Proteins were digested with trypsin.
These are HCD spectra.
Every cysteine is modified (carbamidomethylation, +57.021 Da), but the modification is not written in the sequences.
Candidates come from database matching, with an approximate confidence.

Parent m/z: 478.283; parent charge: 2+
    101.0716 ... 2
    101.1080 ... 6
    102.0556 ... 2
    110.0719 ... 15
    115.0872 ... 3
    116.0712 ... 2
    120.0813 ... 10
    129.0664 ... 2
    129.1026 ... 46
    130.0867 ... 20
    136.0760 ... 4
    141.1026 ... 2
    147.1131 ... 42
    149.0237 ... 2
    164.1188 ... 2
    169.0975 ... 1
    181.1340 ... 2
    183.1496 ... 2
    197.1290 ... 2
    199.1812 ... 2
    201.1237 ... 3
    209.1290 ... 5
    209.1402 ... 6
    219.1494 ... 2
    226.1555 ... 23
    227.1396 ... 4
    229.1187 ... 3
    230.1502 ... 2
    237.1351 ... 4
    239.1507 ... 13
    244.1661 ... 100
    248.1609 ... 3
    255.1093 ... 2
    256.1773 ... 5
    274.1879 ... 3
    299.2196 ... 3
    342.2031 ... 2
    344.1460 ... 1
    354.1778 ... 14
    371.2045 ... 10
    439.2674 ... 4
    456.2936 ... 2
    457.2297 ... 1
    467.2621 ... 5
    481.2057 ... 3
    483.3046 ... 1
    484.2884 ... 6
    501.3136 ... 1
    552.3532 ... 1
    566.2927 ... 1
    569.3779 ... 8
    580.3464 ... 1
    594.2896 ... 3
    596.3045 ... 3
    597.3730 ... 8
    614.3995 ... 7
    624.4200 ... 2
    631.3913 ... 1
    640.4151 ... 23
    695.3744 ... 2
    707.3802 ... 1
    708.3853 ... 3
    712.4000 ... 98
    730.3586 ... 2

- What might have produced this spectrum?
  1. VRDLLDPK (confident, 99%)

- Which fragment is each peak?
  y2 244.1661
b6 712.4000
y1-H2O 129.1026
y1 147.1131
y2-H2O 226.1555
y1-NH3 130.0867
b3-NH3 354.1778
b2-NH3 239.1507
b3 371.2045
a5 569.3779
b5 597.3730
b4 484.2884
immonium K 101.1080
b4-NH3 467.2621
b2 256.1773
y2-NH3 227.1396
internal-DL 229.1187
internal-DL-CO 201.1237
internal-DLL 342.2031
a4 456.2936
b6-NH3 695.3744
b5-NH3 580.3464
internal-DLLD 457.2297

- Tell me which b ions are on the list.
  b2, b3, b4, b5 and b6.

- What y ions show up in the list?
  y1 and y2.

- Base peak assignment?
  Peak m/z 244.1661 -> y2: the last 2 residues (PK), charge 1+.